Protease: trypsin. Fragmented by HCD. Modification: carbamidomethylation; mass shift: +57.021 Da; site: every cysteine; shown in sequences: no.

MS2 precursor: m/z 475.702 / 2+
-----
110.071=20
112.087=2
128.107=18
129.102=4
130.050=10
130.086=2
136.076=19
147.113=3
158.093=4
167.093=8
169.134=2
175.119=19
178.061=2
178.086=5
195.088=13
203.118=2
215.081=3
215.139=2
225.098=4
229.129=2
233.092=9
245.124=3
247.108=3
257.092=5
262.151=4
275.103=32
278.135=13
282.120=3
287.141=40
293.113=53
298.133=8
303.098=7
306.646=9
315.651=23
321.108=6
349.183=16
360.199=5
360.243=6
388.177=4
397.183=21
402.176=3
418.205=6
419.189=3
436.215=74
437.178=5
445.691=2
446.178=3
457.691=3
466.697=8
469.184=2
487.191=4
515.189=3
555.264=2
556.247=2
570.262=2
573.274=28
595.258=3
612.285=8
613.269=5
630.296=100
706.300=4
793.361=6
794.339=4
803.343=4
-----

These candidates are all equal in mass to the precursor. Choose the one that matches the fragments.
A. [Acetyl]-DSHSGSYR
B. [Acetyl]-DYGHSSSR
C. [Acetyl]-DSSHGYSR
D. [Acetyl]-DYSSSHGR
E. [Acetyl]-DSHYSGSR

The answer is B. Matched b and y fragment ions: 3 for A, 12 for B, 4 for C, 6 for D and 4 for E.

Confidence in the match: 99%
Fragment ions: 110.071 [imm. H] | 112.087 [imm. R-NH3] | 130.050 [a1] | 136.076 [imm. Y] | 158.093 [y1-NH3] | 167.093 [GH-CO internal] | 175.119 [y1] | 195.088 [GH internal] | 225.098 [HS internal] | 245.124 [y2-NH3] | 262.151 [y2] | 278.135 [y5-H2O 2+] | 282.120 [GHS internal] | 287.141 [y5 2+] | 293.113 [a2] | 303.098 [b2-H2O] | 306.646 [y6-H2O 2+] | 315.651 [y6 2+] | 321.108 [b2] | 349.183 [y3] | 388.177 [y7-H2O 2+] | 397.183 [y7 2+] | 418.205 [y4-H2O] | 419.189 [y4-NH3] | 436.215 [y4] | 466.697 [p-H2O 2+] | 487.191 [a4] | 515.189 [b4] | 555.264 [y5-H2O] | 556.247 [y5-NH3] | 573.274 [y5] | 612.285 [y6-H2O] | 613.269 [y6-NH3] | 630.296 [y6] | 793.361 [y7]